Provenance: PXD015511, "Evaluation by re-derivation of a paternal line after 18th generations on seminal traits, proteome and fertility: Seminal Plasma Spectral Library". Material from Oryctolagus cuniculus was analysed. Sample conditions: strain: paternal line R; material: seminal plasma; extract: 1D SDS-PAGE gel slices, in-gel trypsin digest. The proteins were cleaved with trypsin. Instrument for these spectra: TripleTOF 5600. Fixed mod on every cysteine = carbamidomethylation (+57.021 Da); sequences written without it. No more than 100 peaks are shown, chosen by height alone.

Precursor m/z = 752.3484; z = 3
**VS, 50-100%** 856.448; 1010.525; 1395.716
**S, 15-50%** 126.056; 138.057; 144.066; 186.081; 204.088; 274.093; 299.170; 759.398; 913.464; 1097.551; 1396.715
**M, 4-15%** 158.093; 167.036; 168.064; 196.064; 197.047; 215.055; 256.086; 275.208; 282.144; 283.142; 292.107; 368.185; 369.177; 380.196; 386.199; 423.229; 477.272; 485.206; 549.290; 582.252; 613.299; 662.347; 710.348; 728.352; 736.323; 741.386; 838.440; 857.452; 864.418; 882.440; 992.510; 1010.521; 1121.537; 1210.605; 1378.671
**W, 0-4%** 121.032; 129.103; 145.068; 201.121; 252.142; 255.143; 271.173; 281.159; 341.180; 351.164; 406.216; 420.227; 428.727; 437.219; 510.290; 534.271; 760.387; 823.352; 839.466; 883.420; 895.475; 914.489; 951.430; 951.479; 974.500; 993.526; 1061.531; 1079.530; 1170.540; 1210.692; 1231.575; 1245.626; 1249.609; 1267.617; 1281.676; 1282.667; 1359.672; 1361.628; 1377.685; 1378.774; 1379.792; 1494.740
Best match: NALSPGPPGQSDKK with O-linked sugar of composition HexNAc2Hex1NeuAc1 (+859.307 Da) (unlocalised) - 0.90
Observed mass: 2254.023 Da
Identified fragments: y2+ 275.208; y4+ 477.272; y6+ 662.347; y7+ 759.398; y8+ 856.448; y8++ 428.727; y9+ 913.464; y10+ 1010.525; y11+ 1097.551; y11++ 549.290; y13+ 1281.676; b3+ 299.170; b4+ 386.199; b12+ 1121.537; b13+ 1249.609; y1-H2O+ 129.103; y7-H2O+ 741.386; y8-H2O+ 838.440; y9-H2O+ 895.475; y10-H2O+ 992.510; y11-H2O+ 1079.530; b3-H2O+ 281.159; b3-NH3+ 282.144; b4-NH3+ 369.177; a2+ 158.093; a3+ 271.173; oxonium HexNAc fragment 138.057; oxonium HexNAc fragment 144.066; oxonium HexNAc-2H2O 168.064; oxonium HexNAc 204.088; oxonium NeuAc-H2O 274.093; oxonium NeuAc 292.107; Y0+ 1395.716; int(LS) 201.121; int(PPGQSD) 582.252; oxonium HexNAc fragment isotope 145.068; y8+ isotope 857.452; Y0+ isotope 1396.715